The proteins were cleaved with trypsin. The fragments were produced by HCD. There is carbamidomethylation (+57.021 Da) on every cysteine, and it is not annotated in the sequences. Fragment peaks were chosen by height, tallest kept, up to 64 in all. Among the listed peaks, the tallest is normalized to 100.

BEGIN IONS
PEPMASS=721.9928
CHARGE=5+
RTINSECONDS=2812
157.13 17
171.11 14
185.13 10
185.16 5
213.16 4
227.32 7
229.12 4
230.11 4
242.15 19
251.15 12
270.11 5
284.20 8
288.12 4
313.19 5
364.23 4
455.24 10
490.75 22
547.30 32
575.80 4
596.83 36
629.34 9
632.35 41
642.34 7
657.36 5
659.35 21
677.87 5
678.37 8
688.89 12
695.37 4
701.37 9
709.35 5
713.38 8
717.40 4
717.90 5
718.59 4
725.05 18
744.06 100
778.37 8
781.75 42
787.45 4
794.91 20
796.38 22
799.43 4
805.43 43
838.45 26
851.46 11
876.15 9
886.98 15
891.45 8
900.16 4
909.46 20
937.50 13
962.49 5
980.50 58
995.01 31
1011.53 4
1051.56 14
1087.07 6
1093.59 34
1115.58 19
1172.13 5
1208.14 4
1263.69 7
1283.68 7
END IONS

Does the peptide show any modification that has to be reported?
No modifications to list.

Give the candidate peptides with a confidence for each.
#1 LHLETDSLALVALGALDTALYAAGSKSHKPLNMGK: 99%

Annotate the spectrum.
y22^3+ (744.06), b9 (980.50), y24^3+ (805.43), y23^3+ (781.75), b12^2+ (632.35), b11^2+ (596.83), b10 (1093.59), b10^2+ (547.30), y19^2+ (995.01), y25^3+ (838.45), b9^2+ (490.75), b7 (796.38), y6 (659.35), y15^2+ (794.91), b8 (909.46), y22^2+ (1115.58), int ALG (242.15), y21^3+ (725.05), int LA-CO (157.13), y17^2+ (886.98), int VA (171.11), y20^2+ (1051.56), y18^2+ (937.50), b13^2+ (688.89), b2 (251.15), y16^2+ (851.46), b8^2+ (455.24), int LA (185.13), y20^3+ (701.37), y26^3+ (876.15), int ALV (284.20), y14^2+ (713.38), b7-H2O (778.37), b8-H2O (891.45), y13^2+ M+1 (678.37), b12 (1263.69), y12 (1283.68), y12^2+ (642.34), y21^2+ (1087.07), int LV-CO (185.16), y13^2+ (677.87), y23^2+ (1172.13), int ALGA (313.19), b9-H2O (962.49), b6 (709.35), b14^2+ M+1 (717.90), int DTA-H2O (270.11), y7 (787.45), b3 (364.23), int DTA (288.12), int LV (213.16), y9 (1011.53), b14^2+ (717.40), precursor-NH3^5+ (718.59), int LD (229.12)

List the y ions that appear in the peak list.
y6, y7, y9, y12, y13, y14, y15, y16, y17, y18, y19, y20, y21, y22, y23, y24, y25 and y26.